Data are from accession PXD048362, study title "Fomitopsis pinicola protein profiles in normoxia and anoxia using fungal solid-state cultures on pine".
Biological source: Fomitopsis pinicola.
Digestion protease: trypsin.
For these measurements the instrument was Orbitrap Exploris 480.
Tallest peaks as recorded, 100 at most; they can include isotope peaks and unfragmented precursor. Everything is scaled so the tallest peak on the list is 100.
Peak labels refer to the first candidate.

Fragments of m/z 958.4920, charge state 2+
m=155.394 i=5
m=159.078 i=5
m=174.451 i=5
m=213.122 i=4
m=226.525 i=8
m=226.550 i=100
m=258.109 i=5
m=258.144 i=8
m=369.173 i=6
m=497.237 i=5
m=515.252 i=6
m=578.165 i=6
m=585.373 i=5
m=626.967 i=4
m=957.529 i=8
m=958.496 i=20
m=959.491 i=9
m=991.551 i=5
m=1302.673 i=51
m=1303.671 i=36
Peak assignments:
mz,ion
585.373,y(5)
1302.673,y(11)
159.078,b(2) +SA
258.144,b(3) +V
515.252,b(5) +EQ
369.173,b(4)-H2O
497.237,b(5)-H2O
958.496,p(2+)
1303.671,y(11) iso1
Top candidate: SAVEQVPVDDYQLPLSR - good, 90%
Molecular formula: C84H134N22O29
Monoisotopic mass: 1914.9687 Da
Matched intensity: 47%
Backbone bonds with an ion: 5 of 16
Measured neutral mass: 1914.969 Da